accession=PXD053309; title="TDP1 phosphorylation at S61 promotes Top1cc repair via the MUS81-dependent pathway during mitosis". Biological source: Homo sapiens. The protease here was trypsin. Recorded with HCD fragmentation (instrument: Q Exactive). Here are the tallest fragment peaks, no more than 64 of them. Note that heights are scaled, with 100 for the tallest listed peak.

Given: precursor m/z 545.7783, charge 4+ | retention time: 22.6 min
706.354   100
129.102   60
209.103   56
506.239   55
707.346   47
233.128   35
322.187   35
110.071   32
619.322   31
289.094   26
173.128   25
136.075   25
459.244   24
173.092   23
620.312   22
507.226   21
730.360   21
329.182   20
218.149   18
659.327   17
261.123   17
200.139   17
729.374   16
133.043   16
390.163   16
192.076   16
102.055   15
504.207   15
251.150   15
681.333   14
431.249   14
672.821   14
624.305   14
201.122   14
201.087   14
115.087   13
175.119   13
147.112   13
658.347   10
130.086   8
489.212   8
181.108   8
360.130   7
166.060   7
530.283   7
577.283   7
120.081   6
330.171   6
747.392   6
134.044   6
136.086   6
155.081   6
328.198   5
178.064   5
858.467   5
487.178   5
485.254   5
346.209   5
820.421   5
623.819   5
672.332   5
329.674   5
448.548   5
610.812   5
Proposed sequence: AHLHAQ(+0.98)AKPYENISLC(+57.02)QAK
Reliability: weak
Other possibilities: AHLHAQAKPYEN(+0.98)ISLC(+57.02)QAK (very weak)
Protein match: Tyrosyl-DNA phosphodiesterase 1 (TDP1, Q9NUW8) | Protein's organism: Homo sapiens | Measured neutral mass: 2179.084 Da
Annotation, taking the likeliest candidate: y6 = 706.35 | y1-18 = 129.10 | b2 = 209.10 | y4 = 506.24 | int. PY-28 = 233.13 | b3 = 322.19 | imm(H) = 110.07 | y5 = 619.32 | int. C(+57.02)Q = 289.09 | imm(Y) = 136.08 | b4 = 459.24 | int. AQ(+0.98)-28 = 173.09 | y16(3+) = 620.31 | b7 = 730.36 | y3-17 = 329.18 | y2 = 218.15 | b6 = 659.33 | int. PY = 261.12 | y2-18 = 200.14 | imm(C(cam)) = 133.04 | int. PYE = 390.16 | imm(E) = 102.06 | int. PYEN = 504.21 | int. HL = 251.15 | b12(2+) = 681.33 | a4 = 431.25 | b12-17(2+) = 672.82 | b11(2+) = 624.31 | y2-17 = 201.12 | int. AQ(+0.98) = 201.09 | y1 = 147.11 | y1-17 = 130.09 | y4-17 = 489.21 | a2 = 181.11 | b5 = 530.28 | b6(2+) = 330.17 | y3-18 = 328.20 | b8 = 858.47 | y3 = 346.21 | b12-18(2+) = 672.33